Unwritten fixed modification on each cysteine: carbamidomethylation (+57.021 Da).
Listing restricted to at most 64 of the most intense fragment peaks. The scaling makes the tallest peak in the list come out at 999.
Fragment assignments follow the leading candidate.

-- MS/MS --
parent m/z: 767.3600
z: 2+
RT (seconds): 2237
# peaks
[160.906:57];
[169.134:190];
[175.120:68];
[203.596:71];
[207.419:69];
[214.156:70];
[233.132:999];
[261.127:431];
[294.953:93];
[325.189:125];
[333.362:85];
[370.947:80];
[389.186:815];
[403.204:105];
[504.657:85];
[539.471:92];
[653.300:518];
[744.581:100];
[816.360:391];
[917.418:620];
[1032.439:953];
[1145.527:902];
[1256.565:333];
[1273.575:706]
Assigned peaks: 175.120 is y1 +R; 403.204 is y3 +NN; 653.300 is y5 +SY; 816.360 is y6 +Y; 917.418 is y7 +T; 1032.439 is y8 +D; 1145.527 is y9 +I; 1273.575 is y10 +Q; 261.127 is b2 +M[Oxidation]I; 389.186 is b3 +Q; 1256.565 is y10-NH3; 325.189 is b3-CH4SO; 233.132 is a2
Rank 1: M[Oxidation]IQIDTYSYNNR
Confidence: 0.90
PTMs: oxidation on M1
Monoisotopic mass: 1532.6929 Da
Precursor mass error: +8.1 ppm
Explained intensity: 88%
Organism: Homo sapiens
Observed mass: 1532.705 Da

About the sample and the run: The sample material stems from Homo sapiens. The fragments were produced by HCD.